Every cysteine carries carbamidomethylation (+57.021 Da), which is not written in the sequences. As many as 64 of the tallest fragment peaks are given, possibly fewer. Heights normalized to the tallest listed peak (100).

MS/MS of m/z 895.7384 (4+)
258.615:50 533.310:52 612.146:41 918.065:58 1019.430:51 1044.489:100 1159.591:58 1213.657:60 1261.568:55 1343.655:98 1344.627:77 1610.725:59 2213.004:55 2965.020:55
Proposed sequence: RLSEASDGLDIEGLIVTNIEKIGPQDLAVLCLK, 60% / something unlisted, 40%
Measured neutral mass: 3578.924 Da
Interpreted peaks:
y4: 533.31
y11: 1213.66
b10: 1044.49
b13: 1343.66

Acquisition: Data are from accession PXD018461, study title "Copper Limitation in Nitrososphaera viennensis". Organism: Nitrososphaera viennensis EN76. The sample: strain: EN76; material: cells; treatment: copper limitation (TETA chelator); time: 13 days; extract: TRIzol protein extract. Proteins were digested with trypsin. Tandem mass spectra were obtained on Q Exactive Plus. Processing: isotope clusters collapsed and converted to charge 1; other peaks left as measured.